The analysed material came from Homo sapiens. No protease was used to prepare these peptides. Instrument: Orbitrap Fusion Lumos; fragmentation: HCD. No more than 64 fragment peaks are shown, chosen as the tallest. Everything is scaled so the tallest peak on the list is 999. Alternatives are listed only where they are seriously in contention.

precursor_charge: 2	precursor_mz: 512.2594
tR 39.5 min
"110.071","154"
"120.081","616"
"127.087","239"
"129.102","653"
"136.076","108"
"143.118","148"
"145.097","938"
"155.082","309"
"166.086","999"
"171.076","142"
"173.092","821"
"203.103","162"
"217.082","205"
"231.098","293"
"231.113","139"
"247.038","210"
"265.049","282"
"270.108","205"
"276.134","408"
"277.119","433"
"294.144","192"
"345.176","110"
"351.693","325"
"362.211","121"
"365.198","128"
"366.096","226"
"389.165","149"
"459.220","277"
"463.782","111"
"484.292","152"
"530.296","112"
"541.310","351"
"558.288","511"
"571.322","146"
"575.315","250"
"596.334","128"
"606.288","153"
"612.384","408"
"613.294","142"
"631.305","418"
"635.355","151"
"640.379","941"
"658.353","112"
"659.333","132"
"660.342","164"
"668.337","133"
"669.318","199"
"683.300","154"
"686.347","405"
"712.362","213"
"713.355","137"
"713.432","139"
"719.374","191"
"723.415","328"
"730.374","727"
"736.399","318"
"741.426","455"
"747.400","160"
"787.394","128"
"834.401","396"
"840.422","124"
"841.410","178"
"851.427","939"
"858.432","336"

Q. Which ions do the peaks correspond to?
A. 166.086 (y1 +F), 294.144 (y2 +Q), 635.355 (y5 +KNV), 736.399 (y6 +T), 851.427 (y7 +D), 173.092 (b2 +AT), 389.165 (b4 +DT), 631.305 (b6 +KN), 730.374 (b7 +V), 858.432 (b8 +Q), 276.134 (y2-H2O), 277.119 (y2-NH3), 719.374 (y6-NH3), 834.401 (y7-NH3), 155.082 (b2-H2O), 270.108 (b3-H2O), 613.294 (b6-H2O), 712.362 (b7-H2O), 840.422 (b8-H2O), 841.410 (b8-NH3), 145.097 (a2), 217.082 (TD internal), 345.176 (DTK internal), 459.220 (DTKN internal), 120.081 (F immonium)

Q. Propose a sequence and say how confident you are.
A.
1. ATDTKNVQF (prob. 99%)

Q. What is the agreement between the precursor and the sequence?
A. The theoretical value, m/z 512.2589, yields a relative error of +0.9 ppm.

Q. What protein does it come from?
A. Guanine nucleotide-binding protein G(i) subunit alpha-3 (GNAI3, P08754), residues 326 to 334; it is shared, with other genes numbering 2.

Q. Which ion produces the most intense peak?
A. For m/z 166.086, the assignment is y1: the last residue (F), charge 1+.